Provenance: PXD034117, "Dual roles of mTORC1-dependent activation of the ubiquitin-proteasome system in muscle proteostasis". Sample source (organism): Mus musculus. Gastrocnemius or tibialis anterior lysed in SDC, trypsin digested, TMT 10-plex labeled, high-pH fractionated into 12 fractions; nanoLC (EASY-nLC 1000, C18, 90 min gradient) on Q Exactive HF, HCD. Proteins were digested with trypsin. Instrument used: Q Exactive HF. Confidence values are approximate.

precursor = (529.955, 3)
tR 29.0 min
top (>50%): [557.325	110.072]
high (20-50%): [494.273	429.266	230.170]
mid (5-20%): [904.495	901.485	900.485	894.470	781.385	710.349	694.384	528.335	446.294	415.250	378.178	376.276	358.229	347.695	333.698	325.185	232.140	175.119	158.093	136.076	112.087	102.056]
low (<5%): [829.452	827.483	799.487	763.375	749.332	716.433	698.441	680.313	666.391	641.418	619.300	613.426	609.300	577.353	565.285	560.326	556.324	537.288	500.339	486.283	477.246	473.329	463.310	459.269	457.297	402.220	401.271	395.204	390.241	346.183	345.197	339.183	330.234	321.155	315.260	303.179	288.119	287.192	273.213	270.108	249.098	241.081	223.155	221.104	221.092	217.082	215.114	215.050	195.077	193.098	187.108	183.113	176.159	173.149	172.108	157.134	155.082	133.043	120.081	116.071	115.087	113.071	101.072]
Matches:
- (+229.16)-QAQHLATDVGYR (confidence 99%)
Monoisotopic mass: 1586.8368 Da
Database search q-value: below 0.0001
Protein: Nebulin-related-anchoring protein (Nrap, Q80XB4)
Organism: Mus musculus
Observed mass: 1586.843 Da
Residues whose order the peaks leave open: G10-Y11
Peak identities: 101.072 immonium Q; 110.072 immonium H; 112.087 immonium R-17; 136.076 immonium Y; 158.093 y1-17; 175.119 y1; 193.098 GY-28 internal; 217.082 TD internal; 221.092 GY internal; 230.170 intact tag; 270.108 ATD-18 internal; 288.119 ATD internal; 321.155 y2-17; 330.234 a1; 339.183 b4-17^2; 347.695 b4^2; 358.229 b1; 378.178 y3-17; 395.204 y3; 401.271 a2; 429.266 b2; 477.246 y4-17; 494.273 y4; 557.325 b3; 609.300 y5; 666.391 a4; 694.384 b4; 710.349 y6; 763.375 y7-18; 781.385 y7; 894.470 y8